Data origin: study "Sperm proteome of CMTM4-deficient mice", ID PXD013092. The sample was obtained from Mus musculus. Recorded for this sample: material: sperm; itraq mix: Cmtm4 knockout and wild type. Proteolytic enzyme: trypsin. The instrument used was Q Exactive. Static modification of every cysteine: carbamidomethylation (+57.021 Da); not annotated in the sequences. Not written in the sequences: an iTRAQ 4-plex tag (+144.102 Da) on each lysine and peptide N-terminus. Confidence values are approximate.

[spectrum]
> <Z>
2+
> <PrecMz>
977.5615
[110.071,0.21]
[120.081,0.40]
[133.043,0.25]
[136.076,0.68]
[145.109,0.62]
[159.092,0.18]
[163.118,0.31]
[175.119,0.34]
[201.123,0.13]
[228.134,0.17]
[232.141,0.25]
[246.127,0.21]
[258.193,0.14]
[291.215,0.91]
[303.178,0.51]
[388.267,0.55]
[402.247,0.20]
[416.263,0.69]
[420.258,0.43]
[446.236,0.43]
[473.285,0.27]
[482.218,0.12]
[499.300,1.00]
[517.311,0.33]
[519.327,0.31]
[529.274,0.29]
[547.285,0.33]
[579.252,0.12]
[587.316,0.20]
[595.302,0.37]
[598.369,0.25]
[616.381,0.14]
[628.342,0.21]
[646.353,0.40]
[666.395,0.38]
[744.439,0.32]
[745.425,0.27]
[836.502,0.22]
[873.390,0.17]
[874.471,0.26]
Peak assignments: 120.081 imm F, 145.109 intact tag, 201.123 int. TV, 228.134 int. VQ, 232.141 b1, 291.215 y1, 303.178 b2, 388.267 a3, 402.247 y2-H2O, 416.263 b3, 420.258 y2, 499.300 b4-H2O, 517.311 b4, 519.327 y3, 598.369 b5-H2O, 616.381 b5, 666.395 y4, 744.439 b6, 836.502 y6
Candidate: SALTVQFVQGIFVEK
Est. probability: 0.99
Mass error: -4.8 ppm